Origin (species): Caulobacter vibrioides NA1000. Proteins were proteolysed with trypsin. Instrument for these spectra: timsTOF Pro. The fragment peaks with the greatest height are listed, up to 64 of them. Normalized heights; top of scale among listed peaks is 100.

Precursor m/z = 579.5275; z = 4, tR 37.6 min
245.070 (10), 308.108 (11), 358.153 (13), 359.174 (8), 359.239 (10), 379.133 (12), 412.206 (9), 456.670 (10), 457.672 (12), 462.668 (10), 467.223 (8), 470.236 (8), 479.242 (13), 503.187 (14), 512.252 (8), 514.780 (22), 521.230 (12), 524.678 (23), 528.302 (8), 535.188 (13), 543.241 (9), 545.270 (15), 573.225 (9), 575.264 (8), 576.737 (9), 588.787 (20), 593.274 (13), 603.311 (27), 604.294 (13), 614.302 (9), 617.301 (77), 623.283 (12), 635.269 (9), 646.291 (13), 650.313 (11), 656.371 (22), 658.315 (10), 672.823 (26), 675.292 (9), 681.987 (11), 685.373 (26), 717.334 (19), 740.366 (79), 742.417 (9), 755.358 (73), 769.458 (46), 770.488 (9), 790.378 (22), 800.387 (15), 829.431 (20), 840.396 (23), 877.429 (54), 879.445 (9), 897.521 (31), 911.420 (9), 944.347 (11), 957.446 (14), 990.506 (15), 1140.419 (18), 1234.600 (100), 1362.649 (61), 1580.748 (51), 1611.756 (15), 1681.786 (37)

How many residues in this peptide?
Residues: 21.

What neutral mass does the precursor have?
Neutral mass: 2314.081 Da; formula: (m/z − 1.00728) × 4.

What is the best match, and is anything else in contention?
AAAFC(cam)LTAFEGGELHHEDLAR
Est. probability: 99%
Next best: -

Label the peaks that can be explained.
internal FC(cam) (308.11), y3 (359.24), parent-NH3++++ (575.26), y10++ (588.79), y5 (603.31), y11++ (617.30), y12-H2O++ (672.82), b7-H2O (717.33), y6 (740.37), y13++ (755.36), y7 (877.43), y8 (990.51), y12 (1362.65), y14 (1580.75), y15 (1681.79)

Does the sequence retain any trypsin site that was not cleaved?
None were missed.

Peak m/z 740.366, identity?
That peak, m/z 740.366, is y6: the last 6 residues (HEDLAR), charge 1+.